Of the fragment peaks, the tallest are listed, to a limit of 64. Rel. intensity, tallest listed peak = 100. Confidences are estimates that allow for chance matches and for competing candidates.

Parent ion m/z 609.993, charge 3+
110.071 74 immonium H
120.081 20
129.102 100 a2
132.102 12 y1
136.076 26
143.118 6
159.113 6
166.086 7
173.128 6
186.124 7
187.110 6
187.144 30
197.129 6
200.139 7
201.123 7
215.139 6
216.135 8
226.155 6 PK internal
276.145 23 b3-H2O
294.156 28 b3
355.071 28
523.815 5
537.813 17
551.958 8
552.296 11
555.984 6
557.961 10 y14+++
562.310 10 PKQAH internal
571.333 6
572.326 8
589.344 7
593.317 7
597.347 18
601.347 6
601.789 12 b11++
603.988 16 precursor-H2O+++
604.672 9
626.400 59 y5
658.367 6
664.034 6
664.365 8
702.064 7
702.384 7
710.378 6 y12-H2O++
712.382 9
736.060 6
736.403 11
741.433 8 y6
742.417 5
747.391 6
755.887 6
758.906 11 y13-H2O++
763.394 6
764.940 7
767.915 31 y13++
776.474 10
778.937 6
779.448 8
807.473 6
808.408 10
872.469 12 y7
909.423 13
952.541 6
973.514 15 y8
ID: GVHPKQAHTMDPQLRL (prob. 90%)
Mods: none
Monoisotopic mass: 1826.9574 Da
Explained intensity: 50%
Bonds covered: 7 of 15
Taxon: Homo sapiens
Neutral mass: 1826.957 Da
Residues the ladder does not order: G1-V2, P4-H8, P12-R15

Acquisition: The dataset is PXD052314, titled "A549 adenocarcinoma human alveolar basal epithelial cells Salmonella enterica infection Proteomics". The study's record names Escherichia coli and Homo sapiens. Experimental condition: strain: A549; material: cells. Measurement was carried out with no protease digestion. MS instrument: Orbitrap Exploris 480 | fragmentation: HCD.